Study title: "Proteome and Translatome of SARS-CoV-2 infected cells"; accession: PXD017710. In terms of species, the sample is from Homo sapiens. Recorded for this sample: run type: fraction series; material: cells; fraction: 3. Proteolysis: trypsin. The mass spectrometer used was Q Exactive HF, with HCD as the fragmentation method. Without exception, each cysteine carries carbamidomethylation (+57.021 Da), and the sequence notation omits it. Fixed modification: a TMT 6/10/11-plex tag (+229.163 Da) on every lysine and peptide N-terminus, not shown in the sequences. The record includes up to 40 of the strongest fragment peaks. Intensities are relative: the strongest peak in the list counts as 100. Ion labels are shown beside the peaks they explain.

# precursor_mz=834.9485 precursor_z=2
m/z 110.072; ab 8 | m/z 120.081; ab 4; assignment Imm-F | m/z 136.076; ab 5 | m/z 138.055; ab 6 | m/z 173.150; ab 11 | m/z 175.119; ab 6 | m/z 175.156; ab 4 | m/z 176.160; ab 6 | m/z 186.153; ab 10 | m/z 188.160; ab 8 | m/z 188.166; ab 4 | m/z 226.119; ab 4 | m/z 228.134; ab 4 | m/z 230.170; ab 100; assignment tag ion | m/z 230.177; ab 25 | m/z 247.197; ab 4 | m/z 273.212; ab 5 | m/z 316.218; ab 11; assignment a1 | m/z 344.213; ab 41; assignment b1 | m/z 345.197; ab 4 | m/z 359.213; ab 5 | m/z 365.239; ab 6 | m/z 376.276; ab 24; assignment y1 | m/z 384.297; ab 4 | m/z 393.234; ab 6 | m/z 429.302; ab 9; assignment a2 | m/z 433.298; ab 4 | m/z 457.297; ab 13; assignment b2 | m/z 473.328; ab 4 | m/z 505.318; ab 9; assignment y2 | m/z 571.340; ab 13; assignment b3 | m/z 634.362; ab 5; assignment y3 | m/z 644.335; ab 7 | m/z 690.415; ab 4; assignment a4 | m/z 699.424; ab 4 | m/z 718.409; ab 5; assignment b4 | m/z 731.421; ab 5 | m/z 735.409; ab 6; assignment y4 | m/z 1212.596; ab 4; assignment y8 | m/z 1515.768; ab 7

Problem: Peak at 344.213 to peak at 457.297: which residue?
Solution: Measured gap 113.084 versus residue mass 113.084: a match to leucine or isoleucine (L/I).

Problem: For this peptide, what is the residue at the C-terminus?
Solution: That is lysine (K).

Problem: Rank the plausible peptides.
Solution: NLNFDTTEEK, high, 99%

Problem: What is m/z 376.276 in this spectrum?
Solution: Ion y1 is the peak at m/z 376.276: the last residue (K), charge 1+.